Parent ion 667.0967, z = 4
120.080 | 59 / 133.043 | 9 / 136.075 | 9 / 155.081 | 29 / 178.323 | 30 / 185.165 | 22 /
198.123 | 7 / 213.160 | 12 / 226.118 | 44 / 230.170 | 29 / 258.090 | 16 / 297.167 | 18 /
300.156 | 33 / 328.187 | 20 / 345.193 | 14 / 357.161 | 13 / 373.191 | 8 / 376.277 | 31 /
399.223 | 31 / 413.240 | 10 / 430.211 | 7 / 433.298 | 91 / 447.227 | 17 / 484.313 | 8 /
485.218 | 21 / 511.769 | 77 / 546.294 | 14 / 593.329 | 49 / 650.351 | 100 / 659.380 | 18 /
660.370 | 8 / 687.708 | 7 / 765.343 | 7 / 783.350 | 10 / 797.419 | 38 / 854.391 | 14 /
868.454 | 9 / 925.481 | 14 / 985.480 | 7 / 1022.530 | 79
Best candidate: VLDALFPC[Carbamidomethyl]VQGGTTAIPGAFGC[Carbamidomethyl]GK[TMT6plex]
Confidence in the match: 0.98
Formula: C116[13C]4H190N29[15N]O34S2 | Calculated monoisotopic mass: 2664.3607 Da | Precursor mass error: -1.1 ppm | Matched intensity: 86% | Backbone bonds with an ion: 12 of 23 | Protein: V-type proton ATPase catalytic subunit A (ATP6V1A, P38606) | Species: Homo sapiens | Observed mass: 2664.358 Da
Annotation: {"120.08": "immonium F", "133.04": "immonium C(cam)", "155.08": "PG internal", "185.17": "a2", "213.16": "b2", "226.12": "PGA internal", "230.17": "intact tag", "258.09": "PC[Carbamidomethyl] internal", "297.17": "y3++", "300.16": "LDA internal", "328.19": "b3", "357.16": "PC[Carbamidomethyl]V internal", "376.28": "y1", "399.22": "b4", "413.24": "LDAL internal", "430.21": "PGAFG internal", "433.30": "y2", "447.23": "DALF internal", "485.22": "PC[Carbamidomethyl]VQ internal", "511.77": "y8++", "593.33": "y3", "650.35": "y4", "659.38": "b6", "797.42": "y5", "868.45": "y6", "925.48": "y7", "1022.53": "y8"}

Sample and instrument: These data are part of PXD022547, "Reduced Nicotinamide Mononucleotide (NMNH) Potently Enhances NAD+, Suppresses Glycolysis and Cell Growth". The sample originates from Homo sapiens. Experimental condition: material: cultured cells. Digested with trypsin. Instrument: Orbitrap Fusion Lumos, HCD.